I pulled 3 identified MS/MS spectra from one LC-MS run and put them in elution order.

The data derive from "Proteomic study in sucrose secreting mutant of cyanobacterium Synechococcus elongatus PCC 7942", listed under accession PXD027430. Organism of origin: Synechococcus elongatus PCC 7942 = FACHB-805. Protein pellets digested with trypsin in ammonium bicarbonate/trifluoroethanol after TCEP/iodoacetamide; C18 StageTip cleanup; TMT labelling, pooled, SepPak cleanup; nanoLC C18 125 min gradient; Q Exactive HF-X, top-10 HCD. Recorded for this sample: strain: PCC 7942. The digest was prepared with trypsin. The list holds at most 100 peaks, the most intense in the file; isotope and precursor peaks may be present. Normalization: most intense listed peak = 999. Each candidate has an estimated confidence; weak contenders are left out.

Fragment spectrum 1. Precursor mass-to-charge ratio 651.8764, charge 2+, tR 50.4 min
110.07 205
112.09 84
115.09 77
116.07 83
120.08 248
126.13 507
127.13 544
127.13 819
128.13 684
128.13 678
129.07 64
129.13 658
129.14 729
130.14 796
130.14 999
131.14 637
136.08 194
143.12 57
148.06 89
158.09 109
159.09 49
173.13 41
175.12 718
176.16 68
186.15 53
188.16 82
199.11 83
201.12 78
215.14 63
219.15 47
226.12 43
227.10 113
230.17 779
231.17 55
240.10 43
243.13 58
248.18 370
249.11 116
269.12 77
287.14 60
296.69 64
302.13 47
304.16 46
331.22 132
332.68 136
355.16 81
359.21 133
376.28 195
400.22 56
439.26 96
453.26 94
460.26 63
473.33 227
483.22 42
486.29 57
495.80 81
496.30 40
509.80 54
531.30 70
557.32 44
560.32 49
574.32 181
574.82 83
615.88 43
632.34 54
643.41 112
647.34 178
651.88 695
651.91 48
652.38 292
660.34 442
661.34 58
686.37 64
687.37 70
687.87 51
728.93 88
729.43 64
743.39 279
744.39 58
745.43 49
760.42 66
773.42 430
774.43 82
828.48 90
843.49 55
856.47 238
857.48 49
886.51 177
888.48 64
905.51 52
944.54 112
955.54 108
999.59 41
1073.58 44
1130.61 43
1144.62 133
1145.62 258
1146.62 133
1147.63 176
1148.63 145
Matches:
1. (+229.16)-ETAELILER, 99%
Chemical formula: C54[13C]4H100N13[15N]O19
Peaks accounted for: 175.12 y1 | 304.16 y2 | 643.41 y5 | 843.49 y7 | 944.54 y8 | 359.21 b1 | 460.26 b2 | 531.30 b3 | 660.34 b4 | 773.42 b5 | 886.51 b6 | 999.59 b7 | 158.09 y1-NH3 | 287.14 y2-NH3 | 400.22 y3-NH3 | 331.22 a1 | 632.34 a4 | 745.43 a5 | 651.88 p^2 | 302.13 internal TAE | 112.09 immonium R-NH3 | 230.17 intact tag | 126.13 tag reporter | 127.13 tag reporter | 127.13 tag reporter | 128.13 tag reporter | 128.13 tag reporter | 129.13 tag reporter | 129.14 tag reporter | 130.14 tag reporter | 130.14 tag reporter | 131.14 tag reporter | 231.17 intact tag isotope | 652.38 p^2 isotope | 661.34 b4 isotope | 774.43 b5 isotope
Probably co-isolated: (+229.16)-QQAEGLVVTE (2+), giving 148.06 y1 | 249.11 y2 | 486.29 b2 | 557.32 b3 | 686.37 b4 | 743.39 b5 | 856.47 b6 | 955.54 b7

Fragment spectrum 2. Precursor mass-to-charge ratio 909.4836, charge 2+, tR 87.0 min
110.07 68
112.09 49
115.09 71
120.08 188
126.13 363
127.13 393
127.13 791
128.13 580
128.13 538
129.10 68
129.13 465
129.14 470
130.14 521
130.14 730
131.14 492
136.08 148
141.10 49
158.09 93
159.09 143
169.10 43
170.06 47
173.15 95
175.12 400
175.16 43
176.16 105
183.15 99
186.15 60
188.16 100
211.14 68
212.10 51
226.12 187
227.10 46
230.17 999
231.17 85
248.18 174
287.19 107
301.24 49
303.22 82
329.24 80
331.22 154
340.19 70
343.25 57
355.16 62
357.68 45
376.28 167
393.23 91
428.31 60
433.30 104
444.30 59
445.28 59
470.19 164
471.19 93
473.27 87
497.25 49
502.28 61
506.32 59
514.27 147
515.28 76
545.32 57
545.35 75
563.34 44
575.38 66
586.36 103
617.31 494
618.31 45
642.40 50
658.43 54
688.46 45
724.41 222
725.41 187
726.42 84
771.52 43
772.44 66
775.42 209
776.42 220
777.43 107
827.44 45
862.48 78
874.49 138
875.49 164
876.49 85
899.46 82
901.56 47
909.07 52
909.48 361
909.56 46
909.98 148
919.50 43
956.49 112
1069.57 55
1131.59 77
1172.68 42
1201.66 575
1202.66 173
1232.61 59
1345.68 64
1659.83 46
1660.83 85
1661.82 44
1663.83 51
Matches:
1. (+229.16)-TGNDPLELFEQAVR, 99%
Chemical formula: C77[13C]4H129N20[15N]O26
Peaks accounted for: 175.12 y1 | 862.48 y7 | 1201.66 y10 | 331.22 b1 | 502.28 b3 | 617.31 b4 | 827.44 b6 | 956.49 b7 | 1069.57 b8 | 1345.68 b10 | 158.09 y1-NH3 | 303.22 a1 | 909.48 p^2 | 340.19 internal PLE | 112.09 immonium R-NH3 | 120.08 immonium F | 230.17 intact tag | 126.13 tag reporter | 127.13 tag reporter | 127.13 tag reporter | 128.13 tag reporter | 128.13 tag reporter | 129.13 tag reporter | 129.14 tag reporter | 130.14 tag reporter | 130.14 tag reporter | 131.14 tag reporter | 231.17 intact tag isotope | 618.31 b4 isotope | 909.98 p^2 isotope | 1202.66 y10 isotope
Probably co-isolated: (+229.16)-YIGPDVPQEDLIWQDPIPAGNR (3+), giving 506.32 b2 | 514.27 y5 | 563.34 b3 | 724.41 y7 | 775.42 b5 | 874.49 b6

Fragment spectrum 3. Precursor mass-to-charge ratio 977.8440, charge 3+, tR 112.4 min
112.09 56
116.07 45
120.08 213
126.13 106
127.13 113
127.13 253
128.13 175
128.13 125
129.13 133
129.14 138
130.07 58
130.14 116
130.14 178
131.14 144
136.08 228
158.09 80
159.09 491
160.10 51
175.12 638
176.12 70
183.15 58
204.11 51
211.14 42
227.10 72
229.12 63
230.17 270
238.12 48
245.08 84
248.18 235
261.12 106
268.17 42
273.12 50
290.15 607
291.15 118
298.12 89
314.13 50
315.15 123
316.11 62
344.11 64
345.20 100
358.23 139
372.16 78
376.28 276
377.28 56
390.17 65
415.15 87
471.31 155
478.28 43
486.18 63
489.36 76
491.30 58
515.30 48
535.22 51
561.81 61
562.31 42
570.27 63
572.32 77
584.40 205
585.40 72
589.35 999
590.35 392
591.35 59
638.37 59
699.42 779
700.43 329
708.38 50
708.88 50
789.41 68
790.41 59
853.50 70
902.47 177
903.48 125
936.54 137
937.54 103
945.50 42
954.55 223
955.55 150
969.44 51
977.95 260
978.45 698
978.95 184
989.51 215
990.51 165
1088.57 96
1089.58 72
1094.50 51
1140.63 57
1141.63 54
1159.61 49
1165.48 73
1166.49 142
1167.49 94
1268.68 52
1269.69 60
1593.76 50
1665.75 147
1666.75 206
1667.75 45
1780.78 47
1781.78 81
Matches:
1. (+229.16)-QLIDPGTWQFLDEAVSPTDPLGFR, 99%
Chemical formula: C132[13C]4H204N31[15N]O40
Peaks accounted for: 175.12 y1 | 589.35 y5 | 902.47 y8 | 989.51 y9 | 1088.57 y10 | 1159.61 y11 | 358.23 b1 | 471.31 b2 | 584.40 b3 | 699.42 b4 | 853.50 b6 | 954.55 b7 | 1140.63 b8 | 1268.68 b9 | 158.09 y1-NH3 | 572.32 y5-NH3 | 936.54 b7-H2O | 183.15 internal PL-CO | 211.14 internal PL | 229.12 internal ID | 245.08 internal DE | 268.17 internal PLG | 314.13 internal PTD | 315.15 internal WQ | 316.11 internal DEA | 570.27 internal PGTWQ | 112.09 immonium R-NH3 | 120.08 immonium F | 159.09 immonium W | 230.17 intact tag | 126.13 tag reporter | 127.13 tag reporter | 127.13 tag reporter | 128.13 tag reporter | 128.13 tag reporter | 129.13 tag reporter | 129.14 tag reporter | 130.14 tag reporter | 130.14 tag reporter | 131.14 tag reporter | 160.10 immonium W isotope | 176.12 y1 isotope | 585.40 b3 isotope | 590.35 y5 isotope | 591.35 y5 2nd isotope | 700.43 b4 isotope | 903.48 y8 isotope | 937.54 b7-H2O isotope | 955.55 b7 isotope | 990.51 y9 isotope | 1089.58 y10 isotope | 1141.63 b8 isotope | 1269.69 b9 isotope